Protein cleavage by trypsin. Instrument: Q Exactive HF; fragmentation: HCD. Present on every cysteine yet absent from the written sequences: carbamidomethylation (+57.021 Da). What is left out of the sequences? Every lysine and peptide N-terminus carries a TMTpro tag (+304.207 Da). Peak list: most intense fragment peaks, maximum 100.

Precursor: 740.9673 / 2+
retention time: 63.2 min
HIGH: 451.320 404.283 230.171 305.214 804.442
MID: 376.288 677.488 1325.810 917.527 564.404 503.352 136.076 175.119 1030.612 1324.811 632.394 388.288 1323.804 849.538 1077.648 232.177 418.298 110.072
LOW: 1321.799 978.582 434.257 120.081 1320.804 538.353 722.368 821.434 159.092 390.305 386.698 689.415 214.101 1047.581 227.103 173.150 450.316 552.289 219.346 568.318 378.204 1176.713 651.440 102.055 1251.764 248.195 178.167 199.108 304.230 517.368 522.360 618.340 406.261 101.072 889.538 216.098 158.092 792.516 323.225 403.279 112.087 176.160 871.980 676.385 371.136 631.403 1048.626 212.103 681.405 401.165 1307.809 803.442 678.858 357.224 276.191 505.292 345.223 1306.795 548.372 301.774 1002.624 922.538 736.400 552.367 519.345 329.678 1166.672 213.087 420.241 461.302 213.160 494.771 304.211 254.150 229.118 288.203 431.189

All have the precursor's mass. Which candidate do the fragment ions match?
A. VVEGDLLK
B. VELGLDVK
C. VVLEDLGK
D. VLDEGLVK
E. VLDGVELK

Choose A, VVEGDLLK. Per candidate, the matched b and y ions number 14 for A, 4 for B, 6 for C, 7 for D and 11 for E.

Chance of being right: 0.99
Assigned peaks: y1 (451.320), b1 (404.283), whole tag (305.214), b5 (804.442), a1 (376.288), y3 (677.488), b6 (917.527), y2 (564.404), b2 (503.352), b7 (1030.612), b3 (632.394), y5 (849.538), y7 (1077.648), y6 (978.582), b4 (689.415), Imm-E (102.055), a6 (889.538), y4 (792.516), int. VEGD (401.165), int. VE (229.118)